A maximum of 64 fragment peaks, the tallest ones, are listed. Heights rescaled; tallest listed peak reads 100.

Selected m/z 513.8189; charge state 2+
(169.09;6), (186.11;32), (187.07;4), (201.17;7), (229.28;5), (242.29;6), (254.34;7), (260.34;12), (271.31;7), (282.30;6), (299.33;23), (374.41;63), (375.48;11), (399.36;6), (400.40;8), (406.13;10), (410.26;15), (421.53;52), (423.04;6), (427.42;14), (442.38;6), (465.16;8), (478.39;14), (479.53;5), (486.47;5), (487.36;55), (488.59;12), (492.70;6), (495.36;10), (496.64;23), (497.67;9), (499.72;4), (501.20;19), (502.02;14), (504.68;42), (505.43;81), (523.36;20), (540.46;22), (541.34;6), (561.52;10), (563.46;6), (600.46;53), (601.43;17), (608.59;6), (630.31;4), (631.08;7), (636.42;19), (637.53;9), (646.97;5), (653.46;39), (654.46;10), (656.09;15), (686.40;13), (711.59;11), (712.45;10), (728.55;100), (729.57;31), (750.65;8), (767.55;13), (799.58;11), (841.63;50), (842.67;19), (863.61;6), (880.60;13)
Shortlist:
- ANIQLLNLK, almost certain, 99%
PTMs: none; Molecular formula: C46H83N13O13; Calculated mass: 1025.6233 Da; Error: -0.1 ppm; Explained intensity: 69%; Bonds covered: 8 of 8; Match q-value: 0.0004; Residues whose order the peaks leave open: none
What each peak is: {"260.34": "y2", "374.41": "y3", "487.36": "y4", "600.46": "y5", "728.55": "y6", "841.63": "y7", "421.53": "y7++", "478.39": "y8++", "186.11": "b2", "299.33": "b3", "427.42": "b4", "540.46": "b5", "653.46": "b6", "767.55": "b7", "880.60": "b8", "242.29": "y2-H2O", "169.09": "b2-NH3", "282.30": "b3-NH3", "410.26": "b4-NH3", "523.36": "b5-NH3", "636.42": "b6-NH3", "863.61": "b8-NH3", "271.31": "a3", "399.36": "a4", "504.68": "precursor-H2O++", "375.48": "y3 isotope", "541.34": "b5 isotope", "601.43": "y5 isotope", "637.53": "b6-NH3 isotope", "654.46": "b6 isotope", "729.57": "y6 isotope", "842.67": "y7 isotope"}

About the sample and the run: Species listed for the study: Bathymodiolus thermophilus and Bathymodiolus azoricus. The sample: material: gill tissue. Enzyme: trypsin. The fragment scans are low resolution (about ±0.5 m/z).